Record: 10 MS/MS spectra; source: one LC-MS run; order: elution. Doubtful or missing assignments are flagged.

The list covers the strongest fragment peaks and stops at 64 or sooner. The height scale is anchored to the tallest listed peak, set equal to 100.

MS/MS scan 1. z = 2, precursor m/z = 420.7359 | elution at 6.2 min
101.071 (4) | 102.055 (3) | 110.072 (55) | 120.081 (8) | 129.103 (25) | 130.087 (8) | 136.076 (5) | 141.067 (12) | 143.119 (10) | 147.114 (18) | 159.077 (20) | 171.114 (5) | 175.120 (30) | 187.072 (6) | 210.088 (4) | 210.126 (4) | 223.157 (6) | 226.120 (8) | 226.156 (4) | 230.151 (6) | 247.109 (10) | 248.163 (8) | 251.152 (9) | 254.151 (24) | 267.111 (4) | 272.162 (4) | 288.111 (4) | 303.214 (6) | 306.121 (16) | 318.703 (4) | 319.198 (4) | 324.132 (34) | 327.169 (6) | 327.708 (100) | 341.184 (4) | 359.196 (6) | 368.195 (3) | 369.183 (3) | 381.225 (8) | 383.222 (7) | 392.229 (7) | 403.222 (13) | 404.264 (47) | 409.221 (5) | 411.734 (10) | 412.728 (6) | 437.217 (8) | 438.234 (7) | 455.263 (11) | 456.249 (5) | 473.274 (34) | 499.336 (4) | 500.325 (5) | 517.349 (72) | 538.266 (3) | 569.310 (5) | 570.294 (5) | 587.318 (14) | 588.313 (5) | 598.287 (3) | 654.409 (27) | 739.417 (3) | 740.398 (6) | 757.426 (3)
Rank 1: T[Dehydrated]GLNPQTK 0.85
Mods: dehydration on T1
Cleavages seen: 6 of 7
Interpreted peaks: imm(Q) (101.071) | y1-H2O (129.103) | y1-NH3 (130.087) | b2 (141.067) | y1 (147.114) | a3 (226.156) | y2-H2O (230.151) | y2 (248.163) | b3 (254.151) | int(PQT) (327.169) | y3-NH3 (359.196) | b4 (368.195) | prec-H2O++ (411.734) | y4-H2O (455.263) | y4-NH3 (456.249) | y4 (473.274) | y5-H2O (569.310) | y5-NH3 (570.294) | y5 (587.318) | y7-H2O (739.417) | y7-NH3 (740.398) | y7 (757.426)

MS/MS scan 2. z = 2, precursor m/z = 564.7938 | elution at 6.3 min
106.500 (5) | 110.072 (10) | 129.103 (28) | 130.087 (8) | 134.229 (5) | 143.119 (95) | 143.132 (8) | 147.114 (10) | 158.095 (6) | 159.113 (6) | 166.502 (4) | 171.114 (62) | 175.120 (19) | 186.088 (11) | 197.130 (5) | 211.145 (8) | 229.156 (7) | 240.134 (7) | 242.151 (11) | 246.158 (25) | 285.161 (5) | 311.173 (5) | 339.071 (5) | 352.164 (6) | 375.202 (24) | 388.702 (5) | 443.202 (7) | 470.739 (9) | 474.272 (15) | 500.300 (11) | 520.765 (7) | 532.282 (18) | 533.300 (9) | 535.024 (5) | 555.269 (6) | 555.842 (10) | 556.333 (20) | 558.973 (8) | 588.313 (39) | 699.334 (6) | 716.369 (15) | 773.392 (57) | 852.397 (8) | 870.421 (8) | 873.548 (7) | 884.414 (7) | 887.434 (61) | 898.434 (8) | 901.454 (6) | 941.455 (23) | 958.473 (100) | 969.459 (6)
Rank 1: AVANGQNVEAR 0.99
Mods: none
Cleavages seen: 9 of 10
Interpreted peaks: a2 (143.119) | y1-NH3 (158.095) | b2 (171.114) | y1 (175.120) | int(AN) (186.088) | b3 (242.151) | y2 (246.158) | y3 (375.202) | y9-H2O++ (470.739) | y4 (474.272) | y10-NH3++ (520.765) | y5 (588.313) | y6 (716.369) | y7 (773.392) | y8-NH3 (870.421) | y8 (887.434) | y9-NH3 (941.455) | y9 (958.473)

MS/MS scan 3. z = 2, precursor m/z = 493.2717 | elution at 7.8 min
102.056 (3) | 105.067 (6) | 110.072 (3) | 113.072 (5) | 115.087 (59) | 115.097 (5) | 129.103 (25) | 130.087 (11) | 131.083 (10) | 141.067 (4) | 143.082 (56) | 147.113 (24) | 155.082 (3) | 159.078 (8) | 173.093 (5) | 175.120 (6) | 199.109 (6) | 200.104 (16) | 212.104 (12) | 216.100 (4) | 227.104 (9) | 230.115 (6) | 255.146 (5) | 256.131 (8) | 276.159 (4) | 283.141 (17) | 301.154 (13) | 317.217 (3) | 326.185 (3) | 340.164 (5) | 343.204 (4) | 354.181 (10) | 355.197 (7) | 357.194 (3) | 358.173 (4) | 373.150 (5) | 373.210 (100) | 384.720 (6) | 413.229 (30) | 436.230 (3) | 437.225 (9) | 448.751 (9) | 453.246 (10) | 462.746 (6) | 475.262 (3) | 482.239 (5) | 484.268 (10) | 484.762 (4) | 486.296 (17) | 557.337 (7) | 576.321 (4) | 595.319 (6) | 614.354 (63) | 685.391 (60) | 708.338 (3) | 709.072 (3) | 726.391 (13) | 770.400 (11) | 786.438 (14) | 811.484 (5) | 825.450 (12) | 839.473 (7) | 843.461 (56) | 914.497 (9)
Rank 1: AAGTAGALPEK 0.99
Mods: none
Cleavages seen: 10 of 10
Interpreted peaks: imm(E) (102.056) | a2 (115.087) | y1-H2O (129.103) | y1-NH3 (130.087) | int(GT-CO) (131.083) | int(GT-H2O) (141.067) | b2 (143.082) | y1 (147.113) | int(TA-H2O) (155.082) | int(GT) (159.078) | int(TA) (173.093) | int(PE-CO) (199.109) | b3 (200.104) | int(AGT-H2O) (212.104) | int(PE) (227.104) | int(AGT) (230.115) | y2 (276.159) | b4-H2O (283.141) | b4 (301.154) | b5-H2O (354.181) | y3-H2O (355.197) | y3 (373.210) | y8-H2O++ (384.720) | y9-H2O++ (413.229) | y10-H2O++ (448.751) | b7-H2O (482.239) | prec-H2O++ (484.268) | prec-NH3++ (484.762) | y4 (486.296) | y5 (557.337) | b8-H2O (595.319) | y6 (614.354) | y7 (685.391) | y8 (786.438) | y9-H2O (825.450) | y9 (843.461) | y10 (914.497)

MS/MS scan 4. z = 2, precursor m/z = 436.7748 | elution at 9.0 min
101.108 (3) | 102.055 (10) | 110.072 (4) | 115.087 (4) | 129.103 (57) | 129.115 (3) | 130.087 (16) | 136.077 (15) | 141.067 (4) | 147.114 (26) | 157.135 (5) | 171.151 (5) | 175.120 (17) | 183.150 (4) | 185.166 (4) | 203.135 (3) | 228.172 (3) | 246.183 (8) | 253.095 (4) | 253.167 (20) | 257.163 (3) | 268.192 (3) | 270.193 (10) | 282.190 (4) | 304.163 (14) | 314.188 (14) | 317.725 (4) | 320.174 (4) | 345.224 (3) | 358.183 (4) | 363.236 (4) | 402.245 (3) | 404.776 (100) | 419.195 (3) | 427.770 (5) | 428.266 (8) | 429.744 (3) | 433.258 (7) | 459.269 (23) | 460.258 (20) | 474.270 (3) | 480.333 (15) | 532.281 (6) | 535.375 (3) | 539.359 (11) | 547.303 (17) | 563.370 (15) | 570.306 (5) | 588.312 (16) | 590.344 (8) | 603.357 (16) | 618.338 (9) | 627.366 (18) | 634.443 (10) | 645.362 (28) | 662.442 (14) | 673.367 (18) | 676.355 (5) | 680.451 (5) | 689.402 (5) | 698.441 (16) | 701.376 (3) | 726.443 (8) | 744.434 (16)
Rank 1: IRPLM[Oxidation]VK 0.95
Mods: oxidation on M5
Cleavages seen: 4 of 6
Interpreted peaks: imm(K) (101.108) | y1-H2O (129.103) | imm(R) (129.115) | y1-NH3 (130.087) | y1 (147.114) | y2-H2O (228.172) | y2 (246.183) | b2-NH3 (253.167) | b2 (270.193) | b5++ (314.188) | int(PLM[Oxidation]) (358.183) | prec-CH4SO++ (404.776) | prec-H2O++ (427.770) | prec-NH3++ (428.266) | b4 (480.333) | y5-CH4SO (539.359) | b5-CH4SO (563.370) | y5 (603.357) | b5 (627.366) | b6-CH4SO (662.442) | a6 (698.441) | b6 (726.443)

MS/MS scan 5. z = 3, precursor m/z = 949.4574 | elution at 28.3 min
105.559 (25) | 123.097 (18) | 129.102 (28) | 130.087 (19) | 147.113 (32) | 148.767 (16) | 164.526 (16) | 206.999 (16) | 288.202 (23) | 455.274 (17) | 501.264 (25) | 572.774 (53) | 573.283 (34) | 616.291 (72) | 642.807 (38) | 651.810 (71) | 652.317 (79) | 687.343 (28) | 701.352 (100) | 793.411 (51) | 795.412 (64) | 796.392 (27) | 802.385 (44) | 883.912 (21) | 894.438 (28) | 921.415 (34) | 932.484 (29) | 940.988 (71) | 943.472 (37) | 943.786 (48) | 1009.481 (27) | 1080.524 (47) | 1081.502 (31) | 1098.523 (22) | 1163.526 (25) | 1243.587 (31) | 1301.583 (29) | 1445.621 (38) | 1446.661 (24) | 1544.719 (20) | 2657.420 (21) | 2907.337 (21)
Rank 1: AGGRIPENPHDSAVW[Oxidation]YADTAAEFEVK 0.40
Interpreted peaks: y1-H2O (129.102) | y1-NH3 (130.087) | y1 (147.113) | b5 (455.274) | b11++ (572.774) | b12++ (616.291) | b13-H2O++ (642.807) | b13++ (651.810) | b13++ iso1 (652.317) | b14++ (701.352) | y7 (793.411) | b8 (795.412) | b15++ (802.385) | b16++ (883.912) | prec-NH3+++ (943.786) | y9 (1009.481) | y10 (1080.524) | b21++ (1098.523) | y11 (1243.587) | y13 (1544.719)

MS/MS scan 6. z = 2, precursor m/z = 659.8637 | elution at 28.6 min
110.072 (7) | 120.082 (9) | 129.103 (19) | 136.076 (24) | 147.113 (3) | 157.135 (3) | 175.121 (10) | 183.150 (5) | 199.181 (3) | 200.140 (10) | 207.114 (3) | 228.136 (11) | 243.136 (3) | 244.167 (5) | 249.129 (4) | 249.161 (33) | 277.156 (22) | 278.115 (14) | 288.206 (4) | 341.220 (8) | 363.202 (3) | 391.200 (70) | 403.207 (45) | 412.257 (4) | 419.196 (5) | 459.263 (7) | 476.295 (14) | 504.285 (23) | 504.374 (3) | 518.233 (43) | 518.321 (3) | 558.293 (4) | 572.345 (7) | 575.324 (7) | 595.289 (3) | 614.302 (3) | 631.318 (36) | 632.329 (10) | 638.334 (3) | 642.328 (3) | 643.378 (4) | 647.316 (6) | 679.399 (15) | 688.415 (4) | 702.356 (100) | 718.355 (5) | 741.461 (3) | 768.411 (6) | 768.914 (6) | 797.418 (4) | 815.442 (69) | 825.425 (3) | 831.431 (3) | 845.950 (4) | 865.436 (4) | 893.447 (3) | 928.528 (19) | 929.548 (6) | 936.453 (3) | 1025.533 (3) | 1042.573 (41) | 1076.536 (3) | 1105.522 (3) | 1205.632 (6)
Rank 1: IYNLIALN[Deamidated]GGNR 0.99
Mods: deamidation on N8
Cleavages seen: 9 of 11
Interpreted peaks: imm(Y) (136.076) | y1 (175.121) | int(NL-CO) (200.140) | int(NL) (228.136) | a2 (249.161) | b2 (277.156) | int(YN) (278.115) | int(NLI) (341.220) | a3 (363.202) | b3 (391.200) | y4 (403.207) | int(NLIA) (412.257) | b4 (504.285) | y5 (518.233) | y6 (631.318) | b6 (688.415) | y7 (702.356) | y8 (815.442) | y9 (928.528) | y10-NH3 (1025.533) | y10 (1042.573) | y11 (1205.632)

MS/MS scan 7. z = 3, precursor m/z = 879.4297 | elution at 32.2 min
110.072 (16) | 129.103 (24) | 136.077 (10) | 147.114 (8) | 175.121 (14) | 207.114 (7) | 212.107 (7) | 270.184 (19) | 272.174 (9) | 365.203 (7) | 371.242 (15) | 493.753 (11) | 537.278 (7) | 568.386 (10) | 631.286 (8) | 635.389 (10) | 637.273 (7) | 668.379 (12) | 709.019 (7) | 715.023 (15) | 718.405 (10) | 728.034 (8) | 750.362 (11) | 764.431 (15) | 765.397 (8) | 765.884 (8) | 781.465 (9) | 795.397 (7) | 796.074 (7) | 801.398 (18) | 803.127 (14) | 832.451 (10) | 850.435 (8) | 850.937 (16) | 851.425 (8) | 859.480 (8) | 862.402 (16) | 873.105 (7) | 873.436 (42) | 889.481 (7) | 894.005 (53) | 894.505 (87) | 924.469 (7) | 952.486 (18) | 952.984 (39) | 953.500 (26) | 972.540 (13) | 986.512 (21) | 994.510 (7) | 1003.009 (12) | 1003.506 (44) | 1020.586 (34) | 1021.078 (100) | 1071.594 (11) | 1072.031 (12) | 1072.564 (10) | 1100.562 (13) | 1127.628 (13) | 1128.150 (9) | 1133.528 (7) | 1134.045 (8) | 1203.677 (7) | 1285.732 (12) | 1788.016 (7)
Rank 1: unknown

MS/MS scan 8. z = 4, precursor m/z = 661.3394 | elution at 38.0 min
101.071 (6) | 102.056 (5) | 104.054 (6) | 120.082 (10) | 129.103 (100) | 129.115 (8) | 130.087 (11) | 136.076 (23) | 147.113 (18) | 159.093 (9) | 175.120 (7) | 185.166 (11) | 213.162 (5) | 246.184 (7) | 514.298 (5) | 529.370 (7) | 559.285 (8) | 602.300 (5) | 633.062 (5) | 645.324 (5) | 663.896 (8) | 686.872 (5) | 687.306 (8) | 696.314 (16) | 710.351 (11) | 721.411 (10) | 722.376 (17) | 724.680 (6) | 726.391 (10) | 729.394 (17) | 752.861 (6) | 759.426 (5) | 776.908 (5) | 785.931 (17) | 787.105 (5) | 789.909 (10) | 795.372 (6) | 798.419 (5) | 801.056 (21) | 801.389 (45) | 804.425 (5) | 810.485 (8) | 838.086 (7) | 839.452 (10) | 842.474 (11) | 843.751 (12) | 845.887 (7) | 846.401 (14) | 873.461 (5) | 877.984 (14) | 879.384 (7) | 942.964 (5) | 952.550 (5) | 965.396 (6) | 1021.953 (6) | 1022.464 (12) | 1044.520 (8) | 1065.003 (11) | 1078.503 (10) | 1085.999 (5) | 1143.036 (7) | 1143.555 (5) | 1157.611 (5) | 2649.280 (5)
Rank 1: unidentified

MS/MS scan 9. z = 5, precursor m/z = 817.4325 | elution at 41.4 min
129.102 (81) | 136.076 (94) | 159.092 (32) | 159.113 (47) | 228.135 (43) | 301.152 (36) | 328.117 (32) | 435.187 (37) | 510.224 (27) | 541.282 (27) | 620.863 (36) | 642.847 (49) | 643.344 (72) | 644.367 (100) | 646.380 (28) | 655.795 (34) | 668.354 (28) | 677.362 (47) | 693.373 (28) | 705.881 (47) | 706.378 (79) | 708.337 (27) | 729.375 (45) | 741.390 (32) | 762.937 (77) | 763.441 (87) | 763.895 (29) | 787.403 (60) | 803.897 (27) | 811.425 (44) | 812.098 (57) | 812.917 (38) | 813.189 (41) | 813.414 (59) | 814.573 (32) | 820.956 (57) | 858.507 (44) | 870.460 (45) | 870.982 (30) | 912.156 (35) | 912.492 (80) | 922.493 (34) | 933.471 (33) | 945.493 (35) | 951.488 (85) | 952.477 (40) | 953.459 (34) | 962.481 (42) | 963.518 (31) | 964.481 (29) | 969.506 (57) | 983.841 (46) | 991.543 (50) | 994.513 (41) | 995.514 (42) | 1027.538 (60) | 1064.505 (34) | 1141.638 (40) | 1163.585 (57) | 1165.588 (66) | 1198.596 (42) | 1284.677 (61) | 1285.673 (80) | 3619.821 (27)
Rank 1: GGVQVDPMTLKTNLEHVYLGGDALYGPSTVVESIAHGTR selected as M+1 0.55
Interpreted peaks: imm(Y) (136.076) | int(LGG) (228.135) | y5 (541.282) | y13-H2O++ (668.354) | y13++ (677.362) | y14++ (705.881) | y14++ iso1 (706.378) | y7 (741.390) | y15++ (787.403) | y8 (870.460) | y9-H2O (951.488) | y27+++ (952.477) | y9 (969.506) | b23++ (1198.596)

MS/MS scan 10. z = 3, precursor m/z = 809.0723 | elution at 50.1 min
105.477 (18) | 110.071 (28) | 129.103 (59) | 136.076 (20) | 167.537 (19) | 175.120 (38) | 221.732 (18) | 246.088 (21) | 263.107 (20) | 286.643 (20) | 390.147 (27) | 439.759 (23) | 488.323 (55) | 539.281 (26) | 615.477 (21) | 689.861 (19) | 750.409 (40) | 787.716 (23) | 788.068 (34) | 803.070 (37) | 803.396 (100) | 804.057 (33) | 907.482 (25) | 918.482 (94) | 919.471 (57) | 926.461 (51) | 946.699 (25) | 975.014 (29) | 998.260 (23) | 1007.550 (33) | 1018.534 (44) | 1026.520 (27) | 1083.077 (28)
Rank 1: M[Oxidation]NQSLPPLEQLEEKFDSLLR with a sodium ion in place of a proton (+21.982 Da); the site is not settled 0.40
Interpreted peaks: y1 (175.120) | b3 (390.147) | y7++ (439.759) | y4 (488.323) | y6 (750.409) | prec-H2O+++ (803.070) | prec-NH3+++ (803.396) | y15++ (918.482) | y16++ (975.014) | y8 (1007.550) | y17++ (1018.534)

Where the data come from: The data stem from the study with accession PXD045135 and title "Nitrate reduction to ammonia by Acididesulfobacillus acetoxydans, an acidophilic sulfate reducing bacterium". Sample origin: Acididesulfobacillus acetoxydans. Conditions of this sample: strain: DSM 29876; material: cells; medium: anoxic basal medium with glycerol and yeast extract; time: mid-exponential phase; treatment: nitrate as electron acceptor (20 mM nitrate). Cleaved with trypsin. Recorded with HCD fragmentation (instrument: Orbitrap Exploris 480).